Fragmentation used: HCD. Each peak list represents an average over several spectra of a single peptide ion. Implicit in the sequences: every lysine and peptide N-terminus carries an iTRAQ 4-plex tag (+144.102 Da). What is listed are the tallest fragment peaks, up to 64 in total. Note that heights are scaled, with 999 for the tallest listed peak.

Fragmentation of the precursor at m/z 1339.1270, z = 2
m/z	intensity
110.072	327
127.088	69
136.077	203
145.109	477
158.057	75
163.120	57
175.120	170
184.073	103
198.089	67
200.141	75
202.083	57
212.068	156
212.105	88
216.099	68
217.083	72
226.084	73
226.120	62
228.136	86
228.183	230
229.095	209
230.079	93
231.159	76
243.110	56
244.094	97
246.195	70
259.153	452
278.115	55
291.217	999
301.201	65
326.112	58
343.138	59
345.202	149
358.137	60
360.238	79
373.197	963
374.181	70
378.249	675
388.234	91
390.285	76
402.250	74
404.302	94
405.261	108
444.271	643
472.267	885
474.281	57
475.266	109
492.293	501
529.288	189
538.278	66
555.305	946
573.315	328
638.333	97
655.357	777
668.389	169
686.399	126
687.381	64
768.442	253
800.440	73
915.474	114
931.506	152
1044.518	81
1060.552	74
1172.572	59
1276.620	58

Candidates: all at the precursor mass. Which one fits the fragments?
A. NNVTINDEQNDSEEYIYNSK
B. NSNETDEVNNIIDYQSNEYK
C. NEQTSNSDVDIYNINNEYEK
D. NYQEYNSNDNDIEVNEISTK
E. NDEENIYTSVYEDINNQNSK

(A)

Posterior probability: 0.99
Peak annotations:
136.077,immonium Y
145.109,intact tag
184.073,internal NS-H2O
200.141,internal IN-CO
202.083,internal NS
217.083,internal SE
228.136,internal IN
230.079,internal ND
231.159,a1
243.110,internal QN
259.153,b1
278.115,internal YN
291.217,y1
345.202,a2
358.137,internal QND
360.238,y2-H2O
373.197,b2
378.249,y2
444.271,a3
472.267,b3
474.281,y3-H2O
475.266,y3-NH3
492.293,y3
555.305,b4-H2O
573.315,b4
638.333,y4-NH3
655.357,y4
668.389,b5-H2O
686.399,b5
768.442,y5
800.440,b6
915.474,b7
931.506,y6
1044.518,b8
1060.552,y7
1172.572,b9
1276.620,y9